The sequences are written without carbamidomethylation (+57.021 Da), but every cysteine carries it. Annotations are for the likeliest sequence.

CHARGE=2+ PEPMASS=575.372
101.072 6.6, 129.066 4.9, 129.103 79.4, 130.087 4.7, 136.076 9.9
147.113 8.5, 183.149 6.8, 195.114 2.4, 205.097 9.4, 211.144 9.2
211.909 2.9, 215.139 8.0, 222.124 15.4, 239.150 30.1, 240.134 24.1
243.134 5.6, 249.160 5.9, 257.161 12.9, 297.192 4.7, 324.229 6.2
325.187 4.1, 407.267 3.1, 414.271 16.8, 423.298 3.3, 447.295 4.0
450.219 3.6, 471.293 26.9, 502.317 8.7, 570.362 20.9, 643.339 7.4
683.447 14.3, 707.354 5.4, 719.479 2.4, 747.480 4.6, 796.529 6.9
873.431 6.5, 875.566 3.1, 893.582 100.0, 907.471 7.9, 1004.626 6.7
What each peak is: y1+ at 147.113, y4+ at 414.271, y5+ at 471.293, y6+ at 570.362, y7+ at 683.447, y8+ at 796.529, y9+ at 893.582, y9++ at 447.295, b2+ at 257.161, b10++ at 502.317, y1-H2O+ at 129.103, y1-NH3+ at 130.087, b2-H2O+ at 239.150, b2-NH3+ at 240.134, int. PL-CO at 183.149, int. PL at 211.144, int. PLI at 324.229, int. GPGI at 325.187, int. PLIV at 423.298, Imm-Q at 101.072
Proposed sequence: KQPLIVGPGIK
Confidence: 99%
Next best: nothing close
Modifications: none
Share of listed intensity explained: 77%
Backbone bonds with an ion: 7 of 10
Species: Clostridioides difficile
Stretches of unproven order: K1-Q2, P8-I10

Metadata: This sample is of Clostridioides difficile 630 origin. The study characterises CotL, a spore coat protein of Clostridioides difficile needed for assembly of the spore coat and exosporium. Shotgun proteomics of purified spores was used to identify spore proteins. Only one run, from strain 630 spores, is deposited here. Recorded for this sample: strain: 630; material: spores; extract: total spore proteins, urea 8 M. The proteins had been digested by trypsin. Which instrument and fragmentation? Q Exactive HF and HCD.